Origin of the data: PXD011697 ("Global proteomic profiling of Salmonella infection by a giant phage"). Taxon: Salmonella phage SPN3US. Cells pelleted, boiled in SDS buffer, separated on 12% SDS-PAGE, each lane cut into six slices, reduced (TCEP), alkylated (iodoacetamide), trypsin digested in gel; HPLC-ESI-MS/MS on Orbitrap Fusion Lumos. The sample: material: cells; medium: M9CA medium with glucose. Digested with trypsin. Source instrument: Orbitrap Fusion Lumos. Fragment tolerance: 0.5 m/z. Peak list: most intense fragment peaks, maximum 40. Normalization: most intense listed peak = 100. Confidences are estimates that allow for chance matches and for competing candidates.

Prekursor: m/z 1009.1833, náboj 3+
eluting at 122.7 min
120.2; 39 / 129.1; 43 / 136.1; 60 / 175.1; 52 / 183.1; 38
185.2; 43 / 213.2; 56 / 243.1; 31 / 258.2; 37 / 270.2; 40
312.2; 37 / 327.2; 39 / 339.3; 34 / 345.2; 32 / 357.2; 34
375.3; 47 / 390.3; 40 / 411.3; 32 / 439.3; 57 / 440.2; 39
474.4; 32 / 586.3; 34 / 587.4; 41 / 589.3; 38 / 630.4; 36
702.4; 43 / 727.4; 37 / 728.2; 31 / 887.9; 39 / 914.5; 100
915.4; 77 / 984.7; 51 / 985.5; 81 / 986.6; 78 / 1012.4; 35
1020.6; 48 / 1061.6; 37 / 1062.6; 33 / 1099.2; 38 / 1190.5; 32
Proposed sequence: GVLSTIGSIYGEQ[Deamidated]DAVVKAATSMVSAVEGGK [35%] / GVLSTIGSIYGEQDAVVKAATSMVSAVEGGK isolated at M+1 [10%]
The 1 Da shift has two readings: isotope or deamidation.
Explained peaks, assuming the first: a2 or y1-H2O (129.1); Y immonium (136.1); y3-H2O (243.1); b3 (270.2); b4 (357.2); y4 (390.3)